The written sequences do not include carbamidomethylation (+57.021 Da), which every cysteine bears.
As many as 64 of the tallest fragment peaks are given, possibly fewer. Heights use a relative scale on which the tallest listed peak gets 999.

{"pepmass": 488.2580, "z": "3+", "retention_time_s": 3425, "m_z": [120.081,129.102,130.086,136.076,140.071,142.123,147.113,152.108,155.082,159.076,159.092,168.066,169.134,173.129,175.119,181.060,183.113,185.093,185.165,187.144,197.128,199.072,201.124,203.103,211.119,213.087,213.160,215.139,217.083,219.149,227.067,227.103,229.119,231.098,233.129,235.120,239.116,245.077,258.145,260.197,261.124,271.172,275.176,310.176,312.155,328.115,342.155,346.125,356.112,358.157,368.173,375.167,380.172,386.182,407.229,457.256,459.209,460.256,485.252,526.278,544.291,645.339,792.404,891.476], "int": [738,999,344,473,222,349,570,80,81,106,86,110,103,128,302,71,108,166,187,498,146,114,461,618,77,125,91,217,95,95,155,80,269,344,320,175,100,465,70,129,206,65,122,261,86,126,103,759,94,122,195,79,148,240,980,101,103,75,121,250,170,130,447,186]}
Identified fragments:
- y_1, 147.113
- y_2, 310.176
- y_3, 407.229
- y_4, 544.291
- y_5, 645.339
- y_6, 792.404
- y_7, 891.476
- b_2, 215.139
- b_4, 459.209
- y_1-H2O, 129.102
- y_1-NH3, 130.086
- y_4-H2O, 526.278
- b_2-H2O, 197.128
- a_2, 187.144
- int TED-H2O, 328.115
- int TED, 346.125
- int FTH-H2O, 368.173
- int FTH, 386.182
- int VFTH, 485.252
- immonium F, 120.081
- immonium Y, 136.076
Likeliest peptide: ITEDLVFTHPYK - high
Calculated monoisotopic mass: 1461.7504 Da
Error: +1.2 ppm
Share of listed intensity explained: 53%
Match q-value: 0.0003
From protein: S-methyl-5-thioribose kinase (TDE_0689, Q73PV7)
Organism: Treponema denticola
Residues whose order the peaks leave open: I1-T2, E3-D4

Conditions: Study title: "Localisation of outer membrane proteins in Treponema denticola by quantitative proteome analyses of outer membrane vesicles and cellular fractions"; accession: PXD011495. The sample was prepared from Treponema denticola ATCC 35405. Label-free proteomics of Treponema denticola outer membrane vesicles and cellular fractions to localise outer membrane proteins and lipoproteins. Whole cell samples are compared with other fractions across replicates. Recorded for this sample: strain: ATCC 35405. enzyme=trypsin. Instrument used: Q Exactive. Fragmentation used: HCD.